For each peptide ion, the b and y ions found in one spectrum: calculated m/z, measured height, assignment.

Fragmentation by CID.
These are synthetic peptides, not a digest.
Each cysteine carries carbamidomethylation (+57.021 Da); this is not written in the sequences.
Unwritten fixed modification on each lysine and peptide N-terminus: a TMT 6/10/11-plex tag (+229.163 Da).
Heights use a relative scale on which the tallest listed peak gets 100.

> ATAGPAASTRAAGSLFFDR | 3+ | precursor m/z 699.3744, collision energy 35
301.2073 5 b1
402.2550 5 b2
437.2143 2 y3
473.2921 6 b3
530.3136 14 b4
557.3143 5 b10^2+
570.3015 3 y10^2+
584.2827 7 y4
592.8329 1 b11^2+
620.8253 2 y11^2+
627.3663 2 b5
628.3514 2 b12^2+
656.8622 4 b13^2+
664.3413 2 y12^2+
700.3782 3 b14^2+
756.9202 11 b15^2+
769.4406 9 b7
783.9048 2 y15^2+
784.3988 5 y6
812.4155 5 y16^2+
830.4544 14 b16^2+
841.4203 10 y7
847.9341 5 y17^2+
856.4726 4 b8
898.4579 21 y18^2+
903.9886 5 b17^2+
912.4574 10 y8
957.5203 1 b9
961.5021 100 b18^2+
983.4945 11 y9

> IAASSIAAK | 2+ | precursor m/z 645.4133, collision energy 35
316.2206 5 y4^2+
343.2543 48 b1
359.7367 1 y5^2+
376.2757 57 y1
414.2914 36 b2
438.7712 1 y7^2+
447.3128 43 y2
474.2898 3 y8^2+
485.3285 43 b3
518.3500 63 y3
572.3605 35 b4
659.3926 27 b5
718.4661 32 y5
772.4766 28 b6
805.4981 60 y6
843.5137 49 b7
876.5352 46 y7
914.5508 32 b8
947.5723 100 y8

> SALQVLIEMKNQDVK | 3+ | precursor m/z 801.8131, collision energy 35
317.2022 4 b1
359.7185 2 y4^2+
376.2757 11 y1
388.2393 7 b2
475.3441 43 y2
501.3234 7 b3
590.3711 5 y3
595.3689 4 y6^2+
629.3820 18 b4
660.8891 20 y7^2+
718.4297 5 y4
725.4104 10 y8^2+
728.4504 21 b5
781.9525 11 y9^2+
786.4834 10 b10^2+
832.4726 9 y5
838.4945 18 y10^2+
841.5345 15 b6
843.5049 10 b11^2+
888.0287 12 y11^2+
907.5341 10 b12^2+
952.0580 11 y12^2+
954.6185 10 b7
965.0476 100 b13^2+
1008.6000 11 y13^2+
1014.5818 13 b14^2+
1044.1185 11 y14^2+
1083.6611 11 b8
1189.7305 3 y6
1214.7017 3 b9
1320.7710 2 y7
1449.8136 3 y8
1562.8976 1 y9

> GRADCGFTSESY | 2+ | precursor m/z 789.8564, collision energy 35
269.1132 4 y2
423.7081 1 b6^2+
443.2928 3 b2
497.2423 9 b7^2+
514.3299 2 b3
547.7662 11 b8^2+
586.2355 2 y5
591.2822 16 b9^2+
629.3568 71 b4
646.7642 18 y11^2+
655.8035 100 b10^2+
699.3195 65 b11^2+
733.3039 2 y6
846.4089 2 b6
950.3560 16 y8
993.4774 9 b7
1094.5250 5 b8
1181.5571 3 b9
1310.5996 6 b10
1397.6317 1 b11

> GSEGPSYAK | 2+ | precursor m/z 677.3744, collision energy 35
287.1917 8 b1
374.2237 14 b2
376.2757 36 y1
447.3128 29 y2
503.2663 80 b3
534.2822 2 y8^2+
560.2878 32 b4
610.3762 20 y3
657.3405 7 b5
697.4082 7 y4
744.3726 14 b6
794.4610 34 y5
851.4824 100 y6
907.4359 23 b7
978.4730 26 b8
980.5250 14 y7
1067.5570 12 y8

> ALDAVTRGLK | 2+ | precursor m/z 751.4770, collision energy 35
301.2073 12 b1
376.2757 18 y1
414.2914 10 b2
478.7899 4 b7^2+
487.3214 100 y7^2+
489.3598 4 y2
507.3007 3 b8^2+
529.3184 80 b3
544.8349 7 y8^2+
546.3813 26 y3
563.8427 3 b9^2+
600.3555 10 b4
601.3770 4 y9^2+
699.4238 12 b5
702.4824 4 y4
800.4716 3 b6
803.5300 9 y5
902.5984 7 y6
956.5726 20 b7
973.6356 74 y7
1013.5941 2 b8
1088.6625 14 y8
1126.6782 9 b9
1201.7466 12 y9

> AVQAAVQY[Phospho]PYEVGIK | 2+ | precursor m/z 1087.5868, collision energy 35
376.2757 22 y1
400.2757 17 b2
489.3598 7 y2
528.3343 40 b3
546.3813 42 y3
599.3714 42 b4
645.4497 33 y4
670.4086 73 b5
752.8862 2 y10^2+
769.4769 66 b6
774.4922 9 y5
897.5355 53 b7
937.5556 5 y6
1034.6084 100 y7
1140.5652 63 b8
1237.6179 1 b9
1277.6381 38 y8
1400.6813 8 b10
1405.6967 2 y9
1504.7650 36 y10
1529.7239 26 b11
1575.8021 29 y11
1628.7922 28 b12
1646.8392 20 y12
1685.8137 8 b13
1798.8978 24 b14
1873.9662 7 y14

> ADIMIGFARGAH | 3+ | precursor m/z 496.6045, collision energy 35
156.0768 6 y1
284.1353 2 y3
329.6746 6 y6^2+
358.1854 18 y7^2+
414.7274 19 y8^2+
416.2343 13 b2
440.2365 8 y4
480.2476 8 y9^2+
511.2736 10 y5
529.3184 25 b3
536.7897 7 y10^2+
594.3032 2 y11^2+
602.8391 7 b9^2+
631.3499 4 b10^2+
658.3420 15 y6
660.3588 57 b4
666.8684 100 b11^2+
715.3634 53 y7
773.4429 7 b5
828.4475 10 y8
830.4644 8 b6

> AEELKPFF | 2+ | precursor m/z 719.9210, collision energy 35
301.2073 9 b1
313.1547 5 y2
410.2074 6 y3
430.2499 18 b2
515.3209 100 b5^2+
559.2925 28 b3
563.8472 8 b6^2+
637.3815 88 b7^2+
672.3766 18 b4
767.4653 17 y4
880.5494 16 y5
1009.5920 14 y6
1029.6345 23 b5
1138.6345 10 y7

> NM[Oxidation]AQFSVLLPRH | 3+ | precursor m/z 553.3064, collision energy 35
261.6610 2 y4^2+
312.1779 1 y2
318.2030 5 y5^2+
344.2131 2 b1
367.7372 6 y6^2+
409.2306 100 y3
411.2532 9 y7^2+
484.7874 8 y8^2+
491.2485 10 b2
522.3147 58 y4
562.2856 11 b3
635.3987 89 y5
690.3442 42 b4
734.4672 17 y6
751.9212 29 b11^2+
821.4992 16 y7
837.4127 10 b5
924.4446 8 b6
968.5676 7 y8
1023.5131 12 b7
1136.5972 4 b8

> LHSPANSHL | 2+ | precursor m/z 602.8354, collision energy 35
269.1608 7 y2
356.1928 4 y3
363.1825 2 y7^2+
431.7119 8 y8^2+
468.7587 8 b7^2+
470.2358 4 y4
480.3132 5 b2
537.2881 100 b8^2+
541.2729 6 y5
567.3452 11 b3
638.3256 14 y6
735.4351 3 b5
849.4780 11 b6
936.5101 16 b7

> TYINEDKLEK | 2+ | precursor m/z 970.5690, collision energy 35
331.2179 13 b1
376.2757 31 y1
494.2812 45 b2
505.3183 19 y2
545.8472 9 y5^2+
607.3653 38 b3
610.3685 5 y6^2+
618.4024 12 y3
661.8715 5 b7^2+
667.3900 9 y7^2+
718.4135 8 b8^2+
721.4082 19 b4
723.9321 16 y8^2+
782.9348 40 b9^2+
805.4637 39 y9^2+
850.4508 36 b5
965.4777 19 b6
975.6603 100 y4
1090.6873 41 y5
1219.7299 15 y6
1322.7356 15 b7
1333.7727 45 y7
1435.8197 28 b8
1446.8568 20 y8
1564.8623 52 b9
1609.9202 23 y9

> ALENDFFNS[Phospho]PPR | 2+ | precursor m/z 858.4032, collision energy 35
272.1717 1 y2
301.2073 8 b1
369.2245 100 y3
414.2914 8 b2
530.2184 3 y8^2+
536.2228 3 y4
543.3340 14 b3
587.2399 3 y9^2+
650.2657 3 y5
651.7612 3 y10^2+
657.3769 7 b4
708.3032 1 y11^2+
772.4039 91 b5
797.3342 9 y6
919.4723 10 b6
944.4026 41 y7
1059.4296 4 y8
1066.5406 11 b7
1173.4724 8 y9
1180.5836 12 b8
1302.5150 2 y10
1347.5819 2 b9
1415.5991 4 y11
1541.6875 3 b11